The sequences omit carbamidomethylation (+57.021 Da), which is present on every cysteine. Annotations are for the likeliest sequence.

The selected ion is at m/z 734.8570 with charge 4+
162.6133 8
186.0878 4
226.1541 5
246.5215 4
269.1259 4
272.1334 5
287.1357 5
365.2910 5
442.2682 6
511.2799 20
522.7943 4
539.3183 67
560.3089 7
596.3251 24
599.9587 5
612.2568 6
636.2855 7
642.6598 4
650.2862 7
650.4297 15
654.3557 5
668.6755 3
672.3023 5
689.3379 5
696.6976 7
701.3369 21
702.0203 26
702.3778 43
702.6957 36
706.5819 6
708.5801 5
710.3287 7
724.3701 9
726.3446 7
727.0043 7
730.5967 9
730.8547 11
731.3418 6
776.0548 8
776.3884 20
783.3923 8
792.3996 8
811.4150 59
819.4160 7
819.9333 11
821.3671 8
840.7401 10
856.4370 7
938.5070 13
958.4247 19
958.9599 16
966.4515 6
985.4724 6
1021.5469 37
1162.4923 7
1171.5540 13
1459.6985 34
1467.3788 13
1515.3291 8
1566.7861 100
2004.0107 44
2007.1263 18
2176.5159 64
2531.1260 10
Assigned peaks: y6 596.3251 | y8 811.4150 | y10 1021.5469 | y10++ 511.2799 | y13++ 654.3557 | y15 1566.7861 | y16++ 819.4160 | b2 186.0878 | b3 287.1357 | b6 612.2568 | b11 1162.4923 | b12++ 650.2862 | b18++ 958.4247 | b3-H2O 269.1259 | precursor-NH3++++ 730.5967
Plausible peptides:
1) ANTMGHHDINAHACVTGKPISQGGIHGR (high)
Theoretical neutral mass: 2935.4042 Da | Neutral mass: 2935.399 Da | Termini: one end was not made by the enzyme

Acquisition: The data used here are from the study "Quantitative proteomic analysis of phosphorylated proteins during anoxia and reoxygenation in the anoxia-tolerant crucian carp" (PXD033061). In terms of species, the sample is from Carassius carassius. Sample conditions: material: brain; extract: phosphopeptides (TiO2 enrichment). Digest: trypsin. For these measurements the instrument was Q Exactive.